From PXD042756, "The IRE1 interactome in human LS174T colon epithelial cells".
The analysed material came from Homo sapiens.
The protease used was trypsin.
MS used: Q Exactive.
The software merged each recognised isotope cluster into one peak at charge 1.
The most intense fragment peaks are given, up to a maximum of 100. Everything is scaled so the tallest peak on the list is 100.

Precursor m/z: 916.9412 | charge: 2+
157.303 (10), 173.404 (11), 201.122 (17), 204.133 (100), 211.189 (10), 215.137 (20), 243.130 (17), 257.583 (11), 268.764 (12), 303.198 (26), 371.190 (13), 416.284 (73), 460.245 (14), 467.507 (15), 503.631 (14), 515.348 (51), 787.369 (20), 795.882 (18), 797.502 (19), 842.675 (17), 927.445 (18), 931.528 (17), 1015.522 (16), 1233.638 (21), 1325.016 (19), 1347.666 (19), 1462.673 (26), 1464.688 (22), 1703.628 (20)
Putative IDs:
1) LEQDDGDEETSVVIVGK	99%
Mods: none; Molecular formula: C76H125N19O33; Calculated monoisotopic mass: 1831.8687 Da; Precursor error: -0.5 ppm; Explained intensity: 60%; Bond coverage: 8 of 16; Source protein: Serine/threonine-protein kinase/endoribonuclease IRE1 (ERN1, O75460); Protein positions: 552-568; Species: Homo sapiens; Precursor neutral mass: 1831.868 Da; Residues whose order the peaks leave open: L1-E2, D5-E8, E9-V12, G16-K17
Explained peaks: 204.133 [y2]; 215.137 [a2]; 243.130 [b2]; 303.198 [y3]; 371.190 [b3]; 416.284 [y4]; 515.348 [y5]; 787.369 [y15-NH3^2]; 795.882 [y15^2]; 931.528 [y9]; 1347.666 [y13]; 1462.673 [y14]